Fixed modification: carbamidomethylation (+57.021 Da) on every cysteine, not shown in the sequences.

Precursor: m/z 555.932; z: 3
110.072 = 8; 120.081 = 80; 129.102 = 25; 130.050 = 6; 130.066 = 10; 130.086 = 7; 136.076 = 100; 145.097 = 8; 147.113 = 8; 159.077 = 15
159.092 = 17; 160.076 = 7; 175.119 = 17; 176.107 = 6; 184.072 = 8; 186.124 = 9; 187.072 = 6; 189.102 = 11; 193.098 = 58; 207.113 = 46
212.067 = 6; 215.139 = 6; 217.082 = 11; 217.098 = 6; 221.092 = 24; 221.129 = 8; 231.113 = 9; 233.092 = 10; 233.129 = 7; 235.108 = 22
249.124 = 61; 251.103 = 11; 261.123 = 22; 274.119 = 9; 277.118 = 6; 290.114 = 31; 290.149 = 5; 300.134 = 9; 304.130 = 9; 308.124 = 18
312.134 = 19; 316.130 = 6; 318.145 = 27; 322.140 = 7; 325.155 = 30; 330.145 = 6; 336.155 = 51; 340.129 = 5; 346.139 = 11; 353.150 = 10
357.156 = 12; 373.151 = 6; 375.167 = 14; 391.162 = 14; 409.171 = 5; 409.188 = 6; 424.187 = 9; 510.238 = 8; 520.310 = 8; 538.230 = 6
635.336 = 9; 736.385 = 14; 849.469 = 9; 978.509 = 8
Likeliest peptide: NNGESWELTDSTGKK - probable
Share of listed intensity explained: 11%; Backbone bonds with an ion: 6 of 14; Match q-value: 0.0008; Source protein: Periplakin (Ppl, Q9R269); Taxon: Mus musculus; Measured neutral mass: 1664.774 Da
Interpreted peaks:
- y1-H2O, 129.102
- y1-NH3, 130.086
- y1, 147.113
- immonium W, 159.092
- b2-NH3, 212.067
- y5, 520.310
- y6, 635.336
- y7, 736.385
- y8, 849.469
- y9, 978.509

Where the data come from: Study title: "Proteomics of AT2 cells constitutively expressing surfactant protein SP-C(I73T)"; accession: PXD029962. Sample organism: Mus musculus. The enzyme used for digestion was trypsin. Spectra were acquired by HCD fragmentation; the instrument was Q Exactive HF.